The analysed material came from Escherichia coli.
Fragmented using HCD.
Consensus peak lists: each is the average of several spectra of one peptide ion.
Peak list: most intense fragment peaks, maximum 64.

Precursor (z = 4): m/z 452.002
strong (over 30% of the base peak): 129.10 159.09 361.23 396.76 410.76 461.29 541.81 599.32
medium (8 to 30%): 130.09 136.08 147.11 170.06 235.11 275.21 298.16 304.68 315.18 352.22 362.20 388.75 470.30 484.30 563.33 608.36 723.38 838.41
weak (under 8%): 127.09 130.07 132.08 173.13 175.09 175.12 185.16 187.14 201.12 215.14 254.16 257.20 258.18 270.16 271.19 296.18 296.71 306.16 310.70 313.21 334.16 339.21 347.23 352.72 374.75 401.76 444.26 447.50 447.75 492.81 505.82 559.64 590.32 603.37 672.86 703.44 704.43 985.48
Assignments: 147.11 is y(1), 275.21 is y(2), 461.29 is y(3), 608.36 is y(4), 304.68 is y(4)^2, 723.38 is y(5), 362.20 is y(5)^2, 838.41 is y(6), 985.48 is y(7), 313.21 is b(2), 254.16 is b(4)^2, 310.70 is b(5)^2, 361.23 is b(6)^2, 410.76 is b(7)^2, 484.30 is b(8)^2, 541.81 is b(9)^2, 599.32 is b(10)^2, 672.86 is b(11)^2, 129.10 is y(1)-18, 130.09 is y(1)-17, 257.20 is y(2)-18, 258.18 is y(2)-17, 444.26 is y(3)-17, 296.18 is b(2)-17, 603.37 is b(5)-17, 703.44 is b(6)-18, 704.43 is b(6)-17, 352.22 is b(6)-18^2, 401.76 is b(7)-18^2, 590.32 is b(10)-18^2, 447.50 is parent-18^4, 447.75 is parent-17^4, 173.13 is int. TV-28, 187.14 is int. IT-28, 201.12 is int. TV, 215.14 is int. IT, 306.16 is int. FW-28, 315.18 is int. WK, 334.16 is int. FW, 159.09 is imm. W, 352.72 is b(6)-18^2 13C
First choice: RRPPITVFDDFWKK
Chance of being right: 0.99
PTMs: none | Molecular formula: C86H129N23O20 | Intensity explained: 76% | Residues whose order the peaks leave open: none